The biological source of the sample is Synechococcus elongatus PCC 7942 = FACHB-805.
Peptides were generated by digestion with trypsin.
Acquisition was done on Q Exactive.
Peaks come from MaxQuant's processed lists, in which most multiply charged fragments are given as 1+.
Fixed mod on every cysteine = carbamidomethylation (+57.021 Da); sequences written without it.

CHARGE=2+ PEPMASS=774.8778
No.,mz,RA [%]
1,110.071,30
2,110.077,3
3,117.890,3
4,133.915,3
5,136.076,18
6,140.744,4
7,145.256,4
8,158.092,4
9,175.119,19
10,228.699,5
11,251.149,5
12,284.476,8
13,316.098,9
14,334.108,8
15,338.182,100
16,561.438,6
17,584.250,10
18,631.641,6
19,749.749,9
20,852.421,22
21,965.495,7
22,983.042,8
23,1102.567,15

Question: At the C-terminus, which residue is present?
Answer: Arginine, i.e. R.

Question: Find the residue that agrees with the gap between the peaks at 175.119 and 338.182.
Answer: The gap comes to 163.063. The residue that fits is tyrosine (Y), residue mass 163.063.

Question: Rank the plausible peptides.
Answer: EGM[+15.9949]IHISQIADYR
Confidence in the match: 99%

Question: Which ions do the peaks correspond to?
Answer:
m/z 110.071: imm. H
m/z 136.076: imm. Y
m/z 158.092: y1-17
m/z 175.119: y1
m/z 251.149: int. IH
m/z 316.098: b3-18
m/z 334.108: b3
m/z 338.182: y2
m/z 584.250: b5
m/z 852.421: y7
m/z 1102.567: y9

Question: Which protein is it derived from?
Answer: Polyribonucleotide nucleotidyltransferase (pnp, Q31KE9), residues 655 to 667; number of other genes with the same peptide: 1.

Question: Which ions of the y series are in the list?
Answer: y1, y2, y7 and y9.

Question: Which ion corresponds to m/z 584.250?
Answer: m/z 584.250 is labelled b5, which refers to the first 5 residues (EGMIH), charge 1+.